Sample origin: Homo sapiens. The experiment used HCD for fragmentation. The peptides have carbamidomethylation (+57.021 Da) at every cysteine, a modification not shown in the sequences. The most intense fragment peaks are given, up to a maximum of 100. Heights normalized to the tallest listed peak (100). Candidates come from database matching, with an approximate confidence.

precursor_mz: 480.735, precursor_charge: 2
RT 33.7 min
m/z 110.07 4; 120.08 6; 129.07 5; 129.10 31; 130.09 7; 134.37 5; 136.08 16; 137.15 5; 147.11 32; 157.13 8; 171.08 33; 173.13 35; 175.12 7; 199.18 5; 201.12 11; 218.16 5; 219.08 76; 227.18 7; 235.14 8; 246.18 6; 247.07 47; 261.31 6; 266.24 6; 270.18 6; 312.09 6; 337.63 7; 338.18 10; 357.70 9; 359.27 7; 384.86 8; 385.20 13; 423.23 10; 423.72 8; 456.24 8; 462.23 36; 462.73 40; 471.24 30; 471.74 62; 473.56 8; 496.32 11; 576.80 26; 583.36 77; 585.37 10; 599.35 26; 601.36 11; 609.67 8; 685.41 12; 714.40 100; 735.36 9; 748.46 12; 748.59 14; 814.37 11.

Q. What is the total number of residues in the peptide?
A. 8 residues in total.

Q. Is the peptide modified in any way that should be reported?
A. No.

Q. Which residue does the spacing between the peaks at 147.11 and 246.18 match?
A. The spacing of 99.07 matches valine (V), whose residue mass is 99.07.

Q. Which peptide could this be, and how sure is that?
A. DMMSHLVK (0.99)

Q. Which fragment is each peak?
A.
110.07: immonium H
129.10: y1-H2O
130.09: y1-NH3
147.11: y1
219.08: a2
246.18: y2
247.07: b2
338.18: internal SHL
357.70: y6²⁺
359.27: y3
423.23: y7²⁺
471.74: prec-H2O²⁺
496.32: y4
583.36: y5
714.40: y6
814.37: b7

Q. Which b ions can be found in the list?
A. b2 and b7.

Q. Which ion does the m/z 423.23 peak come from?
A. The annotation at m/z 423.23 is y7²⁺, which stands for the last 7 residues (MMSHLVK), charge 2+.